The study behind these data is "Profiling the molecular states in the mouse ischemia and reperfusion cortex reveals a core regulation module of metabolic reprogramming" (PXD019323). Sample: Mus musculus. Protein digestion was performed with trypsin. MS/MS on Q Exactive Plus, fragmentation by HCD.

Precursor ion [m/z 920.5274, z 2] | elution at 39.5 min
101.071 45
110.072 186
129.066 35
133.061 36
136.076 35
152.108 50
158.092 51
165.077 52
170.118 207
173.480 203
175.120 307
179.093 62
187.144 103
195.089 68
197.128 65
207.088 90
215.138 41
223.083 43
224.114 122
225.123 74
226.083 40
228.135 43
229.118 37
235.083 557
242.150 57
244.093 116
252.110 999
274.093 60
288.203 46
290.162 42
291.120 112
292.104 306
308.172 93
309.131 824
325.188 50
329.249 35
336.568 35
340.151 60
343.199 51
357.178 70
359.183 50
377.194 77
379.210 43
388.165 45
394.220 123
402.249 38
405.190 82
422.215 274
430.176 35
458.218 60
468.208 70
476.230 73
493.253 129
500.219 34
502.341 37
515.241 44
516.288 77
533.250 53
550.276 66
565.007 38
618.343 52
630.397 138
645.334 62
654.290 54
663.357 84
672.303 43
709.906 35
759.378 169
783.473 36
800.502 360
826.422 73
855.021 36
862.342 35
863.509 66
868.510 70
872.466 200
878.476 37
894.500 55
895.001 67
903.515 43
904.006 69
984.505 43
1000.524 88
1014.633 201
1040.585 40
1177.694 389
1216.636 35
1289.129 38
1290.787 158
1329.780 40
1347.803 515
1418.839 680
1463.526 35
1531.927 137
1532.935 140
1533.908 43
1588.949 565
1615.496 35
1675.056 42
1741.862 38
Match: NHGIAGLYK[hydroxyisobutyryl]GLGATLLR
Confidence: strong
Formula: C83H138N24O23
Precursor mass error: +1.9 ppm
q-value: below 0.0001
Labelled peaks:
ion	m/z
b2	252.11
b3	309.13
y13	1418.84
y15	1588.95
b2-NH3	235.08
y12	1347.80
y10	1177.69
y8	800.50
y1	175.12
b3-NH3	292.10
b4	422.22
y9	1014.63
imm H	110.07
y11	1290.79
y14 isotope	1532.94
y6	630.40
y14	1531.93
b5	493.25
a4	394.22
a2	224.11
b3-H2O	291.12
TL-CO internal	187.14
HGI internal	308.17
b7	663.36
b4-NH3	405.19
b8	826.42
b5-NH3	476.23
HG internal	195.09
y16++	863.51
b6	550.28
TL-H2O internal	197.13
GIA internal	242.15
b6-NH3	533.25
LGAT internal	343.20
y1-NH3	158.09
y2	288.20
AG-CO internal	101.07
GLG internal	228.14
HGIA internal	379.21
TL internal	215.14
y4	502.34
y8-NH3	783.47
AG internal	129.07
imm Y	136.08